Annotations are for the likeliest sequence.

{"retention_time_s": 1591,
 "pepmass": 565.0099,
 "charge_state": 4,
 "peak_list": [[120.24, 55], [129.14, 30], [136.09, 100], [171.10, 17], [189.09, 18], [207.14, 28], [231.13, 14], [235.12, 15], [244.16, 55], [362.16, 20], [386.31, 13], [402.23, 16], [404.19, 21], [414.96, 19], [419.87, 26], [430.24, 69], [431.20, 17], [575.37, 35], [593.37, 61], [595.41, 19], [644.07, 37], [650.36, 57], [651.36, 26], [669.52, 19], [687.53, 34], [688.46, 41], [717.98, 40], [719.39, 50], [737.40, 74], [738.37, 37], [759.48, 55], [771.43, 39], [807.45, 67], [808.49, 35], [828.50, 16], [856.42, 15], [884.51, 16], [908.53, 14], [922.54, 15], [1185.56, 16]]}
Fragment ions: 595.41 [y5], 807.45 [y7], 404.19 [y7++], 908.53 [y8], 1185.56 [y11], 644.07 [y12++], 687.53 [y13++], 430.24 [b4], 650.36 [b6], 737.40 [b7], 884.51 [b8], 719.39 [b7-H2O], 402.23 [a4], 856.42 [a8], 129.14 [a1 or y1-H2O], 244.16 [y2 or a2], 593.37 [y11++ or b5], 120.24 [Imm-F], 136.09 [Imm-Y], 431.20 [b4 13C], 651.36 [b6 13C], 738.37 [b7 13C], 808.49 [y7 13C]
Rank 1: RDSAYGSFSTCSSTPDHTLPK
Chance of being right: 99%
Calculated monoisotopic mass: 2256.0117 Da
Precursor error: -0.5 ppm
Explained intensity: 68%
Bond coverage: 9 of 20
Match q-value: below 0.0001
Protein: Protein Shroom2 (Shroom2, A2ALU4)
Protein's organism: Mus musculus
Residues the ladder does not order: R1-A4, Y5-G6, C11-S13, P15-D16, H17-K21

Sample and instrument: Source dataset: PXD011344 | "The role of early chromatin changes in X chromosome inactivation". Origin (species): Mus musculus. Sample details: strain: TX1072 female embryonic stem cell line or derived clone; material: embryonic stem cell nuclear extract; extract: anti-FLAG immunoprecipitation, on-bead digest. Digestion enzyme: trypsin. The instrument in this experiment was Orbitrap Fusion; ions were fragmented by HCD. Fragment tolerance: 0.5 m/z.